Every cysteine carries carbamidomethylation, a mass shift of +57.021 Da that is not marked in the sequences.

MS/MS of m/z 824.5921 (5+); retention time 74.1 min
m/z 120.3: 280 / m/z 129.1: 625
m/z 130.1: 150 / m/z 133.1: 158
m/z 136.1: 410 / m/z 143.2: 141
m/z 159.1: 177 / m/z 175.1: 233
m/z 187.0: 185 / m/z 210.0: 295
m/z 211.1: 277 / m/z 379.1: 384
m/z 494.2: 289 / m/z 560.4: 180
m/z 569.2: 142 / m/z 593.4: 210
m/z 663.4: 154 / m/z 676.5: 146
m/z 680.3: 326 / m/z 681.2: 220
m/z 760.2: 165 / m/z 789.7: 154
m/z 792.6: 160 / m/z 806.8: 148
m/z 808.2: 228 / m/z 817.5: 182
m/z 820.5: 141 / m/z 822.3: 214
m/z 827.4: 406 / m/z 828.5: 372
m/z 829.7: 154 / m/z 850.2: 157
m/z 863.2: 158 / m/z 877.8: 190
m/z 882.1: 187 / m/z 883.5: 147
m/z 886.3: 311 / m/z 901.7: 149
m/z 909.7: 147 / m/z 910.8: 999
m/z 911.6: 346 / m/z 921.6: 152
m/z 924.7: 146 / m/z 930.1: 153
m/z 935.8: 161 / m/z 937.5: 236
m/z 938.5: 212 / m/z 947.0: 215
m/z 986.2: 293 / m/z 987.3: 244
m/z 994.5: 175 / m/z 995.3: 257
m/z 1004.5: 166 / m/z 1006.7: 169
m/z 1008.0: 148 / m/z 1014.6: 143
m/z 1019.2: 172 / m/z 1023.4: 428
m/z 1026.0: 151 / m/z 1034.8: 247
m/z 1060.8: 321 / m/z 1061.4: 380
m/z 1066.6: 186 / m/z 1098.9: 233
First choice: GESHWVDDDCEEIKAAECPAGFVRPPLIIFSVDGFR
How sure: confident, 99%
Elemental formula: C183H272N48O57S2
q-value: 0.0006
Source protein: Autotaxin (ENPP2, Q13822)
Location: 140-175
Taxon: Homo sapiens
Peak identities: {"Imm-W": 159.1, "y1": 175.1, "b2": 187.0, "y3": 379.1, "y4": 494.2, "a5": 569.2, "y5": 593.4, "y18+++ or y6-NH3": 663.4, "y6": 680.3, "y7": 827.4, "b15++": 886.3, "y16++": 910.8, "y18++": 994.5, "b28+++": 1060.8, "b18++": 1066.6}

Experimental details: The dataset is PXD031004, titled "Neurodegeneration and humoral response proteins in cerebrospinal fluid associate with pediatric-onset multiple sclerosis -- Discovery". Sample from Homo sapiens. Sample details: material: cerebrospinal fluid; time: first demyelinating attack. Digestion: trypsin. Tandem mass spectra were obtained on Orbitrap Fusion. MS2 resolution: low (0.5 m/z tolerance).